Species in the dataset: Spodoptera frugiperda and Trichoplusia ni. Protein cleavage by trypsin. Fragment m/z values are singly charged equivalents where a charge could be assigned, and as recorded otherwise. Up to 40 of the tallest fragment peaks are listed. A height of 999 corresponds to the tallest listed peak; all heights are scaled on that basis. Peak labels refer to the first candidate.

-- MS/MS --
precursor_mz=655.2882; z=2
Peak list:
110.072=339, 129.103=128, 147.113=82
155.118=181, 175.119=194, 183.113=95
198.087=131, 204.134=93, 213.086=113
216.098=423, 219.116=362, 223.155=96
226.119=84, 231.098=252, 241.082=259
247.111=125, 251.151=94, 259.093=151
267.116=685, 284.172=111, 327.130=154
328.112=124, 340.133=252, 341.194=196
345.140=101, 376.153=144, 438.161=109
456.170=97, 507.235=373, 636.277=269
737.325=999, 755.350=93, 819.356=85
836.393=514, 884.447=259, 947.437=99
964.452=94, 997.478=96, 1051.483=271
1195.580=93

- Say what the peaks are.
    175.119 y_1
  507.235 y_4
  636.277 y_5
  737.325 y_6
  836.393 y_7
  964.452 y_8
  1051.483 y_9
  259.093 b_2
  241.082 b_2-H2O
  328.112 b_3-H2O
  456.170 b_4-H2O
  231.098 a_2
  198.087 int(SQ-H2O)
  216.098 int(SQ)
  327.130 int(ESQ-H2O)
  345.140 int(ESQ)

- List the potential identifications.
  EESQVTESMNR (0.99)

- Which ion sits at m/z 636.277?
  The identity of the m/z 636.277 peak is y_5: the last 5 residues (ESMNR), charge 1+.